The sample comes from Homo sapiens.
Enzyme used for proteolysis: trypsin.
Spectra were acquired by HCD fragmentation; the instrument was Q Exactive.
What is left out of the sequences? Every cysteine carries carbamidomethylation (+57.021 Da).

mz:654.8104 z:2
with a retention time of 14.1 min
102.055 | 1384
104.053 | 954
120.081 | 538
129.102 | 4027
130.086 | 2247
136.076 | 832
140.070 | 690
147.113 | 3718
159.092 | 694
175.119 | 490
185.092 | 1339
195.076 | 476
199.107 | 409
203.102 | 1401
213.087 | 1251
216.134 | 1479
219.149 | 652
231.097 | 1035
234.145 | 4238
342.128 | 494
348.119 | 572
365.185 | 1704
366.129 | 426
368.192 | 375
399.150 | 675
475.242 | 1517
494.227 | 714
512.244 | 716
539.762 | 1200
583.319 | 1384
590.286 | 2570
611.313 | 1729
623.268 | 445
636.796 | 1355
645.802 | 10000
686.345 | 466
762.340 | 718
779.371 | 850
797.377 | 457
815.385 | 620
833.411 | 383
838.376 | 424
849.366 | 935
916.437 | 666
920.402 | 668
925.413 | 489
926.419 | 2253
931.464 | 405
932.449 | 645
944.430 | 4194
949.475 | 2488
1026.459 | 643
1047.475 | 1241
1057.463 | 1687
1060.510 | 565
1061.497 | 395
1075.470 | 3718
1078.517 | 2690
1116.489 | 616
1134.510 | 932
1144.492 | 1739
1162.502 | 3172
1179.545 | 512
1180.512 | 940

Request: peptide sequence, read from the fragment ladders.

The neutral mass is 1307.606 Da for the 2+ precursor at m/z 654.8104.

Here is the y series, read from the C-terminus and starting from water plus a proton (19.018):
y1 147.113: +128.095 = K
y2 234.145: +87.032 = S
y3 365.185: +131.040 = M
y4 494.227: +129.042 = E
y5 623.268: +129.041 = maybe E
y6 779.371: +156.103 = R
y8 949.475: +170.104 = possibly A + V, or G + L/I (order not shown)
y9 1078.517: +129.042 = E
MH+ - last y ion: 230.10 = possibly E + T, or M + V (order not shown)

b ions: N-terminus first, starting mass one proton (1.007):
b2 231.097: +230.090 = possibly E + T, or M + V (order not shown)
b? 686.345: +455.248 = an unread stretch
b? 815.385: +129.040 = maybe E
b? 944.430: +129.045 = E
b? 1075.470: +131.040 = M
b? 1162.502: +87.032 = S
Delta (MH+ - H2O - last b): 128.10 = K

The steps fix (230.090 Da)E(170.104 Da)R(129.040 Da)EMSK, where a mass stands for residues that they leave open.

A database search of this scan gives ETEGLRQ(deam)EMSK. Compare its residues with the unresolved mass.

230.090 = ET (calculated 230.090)
170.104 = GL (calculated 170.106)
129.040 = Q(deam) (calculated 129.043)
Whole peptide: calculated 1307.603 Da, measured 1307.606.

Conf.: confident
Labelled peaks: a1 = 102.06, imm. M = 104.05, y1-H2O = 129.10, y1-NH3 = 130.09, y1 = 147.11, a2 = 203.10, b2-H2O = 213.09, y2-H2O = 216.13, b2 = 231.10, y2 = 234.15, b3-H2O = 342.13, internal-EMS = 348.12, y3 = 365.19, b4-H2O = 399.15, y8 2+ = 475.24, y4 = 494.23, y9 2+ = 539.76, y10 2+ = 590.29, y5 = 623.27, prec-H2O 2+ = 645.80, b6 = 686.35, y6-NH3 = 762.34, y6 = 779.37, b7-H2O = 797.38, b7 = 815.39, a8 = 916.44, b8-H2O = 926.42, y8-H2O = 931.46, y8-NH3 = 932.45, b8 = 944.43, y8 = 949.48, a9 = 1047.48, b9-H2O = 1057.46, y9-H2O = 1060.51, y9-NH3 = 1061.50, b9 = 1075.47, y9 = 1078.52, a10 = 1134.51, b10-H2O = 1144.49, b10 = 1162.50